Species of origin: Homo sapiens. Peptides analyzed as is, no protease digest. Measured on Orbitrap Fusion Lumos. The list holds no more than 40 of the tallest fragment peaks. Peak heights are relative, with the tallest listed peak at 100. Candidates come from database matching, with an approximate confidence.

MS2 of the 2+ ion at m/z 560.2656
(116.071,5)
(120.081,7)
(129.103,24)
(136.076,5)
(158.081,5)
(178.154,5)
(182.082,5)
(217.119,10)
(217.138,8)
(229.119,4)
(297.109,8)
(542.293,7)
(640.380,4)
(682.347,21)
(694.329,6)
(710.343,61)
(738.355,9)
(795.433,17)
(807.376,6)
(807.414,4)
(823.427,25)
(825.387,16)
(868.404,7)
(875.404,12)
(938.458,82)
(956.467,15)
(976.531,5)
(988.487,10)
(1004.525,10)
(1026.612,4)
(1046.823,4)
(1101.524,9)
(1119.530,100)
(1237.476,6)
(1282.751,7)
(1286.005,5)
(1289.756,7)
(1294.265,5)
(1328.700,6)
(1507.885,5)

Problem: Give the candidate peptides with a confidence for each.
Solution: MLDRGHLDY (confidence 0.99)

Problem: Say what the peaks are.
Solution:
1119.530	precursor+
938.458	b8+
710.343	b6+
823.427	b7+
682.347	a6+
795.433	a7+
875.404	y7+
988.487	y8+
297.109	y2+
217.138	a2+
182.082	y1+
136.076	Imm-Y

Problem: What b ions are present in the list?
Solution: b6, b7 and b8.

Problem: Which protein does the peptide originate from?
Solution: Alpha-mannosidase 2 (MAN2A1, Q16706), residues 25 to 33.